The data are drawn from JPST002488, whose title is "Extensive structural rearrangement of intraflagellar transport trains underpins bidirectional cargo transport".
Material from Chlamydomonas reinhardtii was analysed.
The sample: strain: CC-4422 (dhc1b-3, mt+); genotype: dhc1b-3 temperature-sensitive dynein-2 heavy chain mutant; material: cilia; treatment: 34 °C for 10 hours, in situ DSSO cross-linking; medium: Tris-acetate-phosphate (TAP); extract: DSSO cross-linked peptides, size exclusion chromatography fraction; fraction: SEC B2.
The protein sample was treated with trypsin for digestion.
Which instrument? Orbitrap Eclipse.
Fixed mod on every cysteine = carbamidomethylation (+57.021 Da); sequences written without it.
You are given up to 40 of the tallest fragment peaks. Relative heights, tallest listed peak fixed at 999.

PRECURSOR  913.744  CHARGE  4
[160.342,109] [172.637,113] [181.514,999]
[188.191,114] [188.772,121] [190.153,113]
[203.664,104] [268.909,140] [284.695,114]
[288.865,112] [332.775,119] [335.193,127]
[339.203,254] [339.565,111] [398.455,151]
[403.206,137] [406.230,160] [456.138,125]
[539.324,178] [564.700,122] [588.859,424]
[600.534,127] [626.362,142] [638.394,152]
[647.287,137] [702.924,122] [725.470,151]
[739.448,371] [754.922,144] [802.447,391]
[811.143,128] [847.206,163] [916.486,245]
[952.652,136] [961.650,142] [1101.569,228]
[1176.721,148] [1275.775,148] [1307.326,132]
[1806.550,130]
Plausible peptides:
* RLAGIDLPIQVVQFTANTNASDLLNANPWLASTK - probable
Modified residues: none; Molecular formula: C163H263N45O50; Theoretical neutral mass: 3650.9420 Da; Matched intensity: 39%; Taxon: Chlamydomonas reinhardtii; Observed mass: 3650.947 Da; Order taken from the database: R1-D6, P8-Q10, Q13-L24, N25-A26, P28-L30, S32-K34
Annotation: 588.86 [b11^2+] | 802.45 [y7] | 739.45 [b7] | 339.20 [int(PIQ)] | 916.49 [y8] | 1101.57 [y10] | 539.32 [b10^2+] | 406.23 [y4] | 638.39 [b12^2+] | 1275.78 [b12] | 626.36 [b6] | 335.19 [y3]